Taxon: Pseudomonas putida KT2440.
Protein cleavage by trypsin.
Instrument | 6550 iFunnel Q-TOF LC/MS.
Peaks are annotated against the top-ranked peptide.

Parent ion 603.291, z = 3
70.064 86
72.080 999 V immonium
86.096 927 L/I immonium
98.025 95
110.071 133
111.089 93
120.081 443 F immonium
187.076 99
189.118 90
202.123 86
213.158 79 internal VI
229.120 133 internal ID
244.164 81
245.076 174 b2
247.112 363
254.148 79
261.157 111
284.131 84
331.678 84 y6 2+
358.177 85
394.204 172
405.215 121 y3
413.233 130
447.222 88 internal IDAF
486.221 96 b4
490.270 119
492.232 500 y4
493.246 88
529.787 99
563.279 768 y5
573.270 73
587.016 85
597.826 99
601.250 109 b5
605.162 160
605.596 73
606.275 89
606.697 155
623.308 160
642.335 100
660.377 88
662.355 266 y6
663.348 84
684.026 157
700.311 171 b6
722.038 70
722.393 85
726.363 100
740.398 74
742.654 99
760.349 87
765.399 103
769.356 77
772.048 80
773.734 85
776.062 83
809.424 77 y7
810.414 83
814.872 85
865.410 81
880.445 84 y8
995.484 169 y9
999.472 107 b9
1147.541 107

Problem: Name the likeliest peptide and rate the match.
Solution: DEIQDVIDAFVASTER
Confidence: very strong

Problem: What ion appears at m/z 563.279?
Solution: m/z 563.279: y5, the last 5 residues (ASTER), charge 1+.

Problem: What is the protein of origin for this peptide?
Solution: Xenobiotic reductase (PP_1478, Q88MU0), residues 150 to 165.

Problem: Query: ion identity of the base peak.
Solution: For m/z 72.080, the assignment is V immonium: the immonium ion of valine.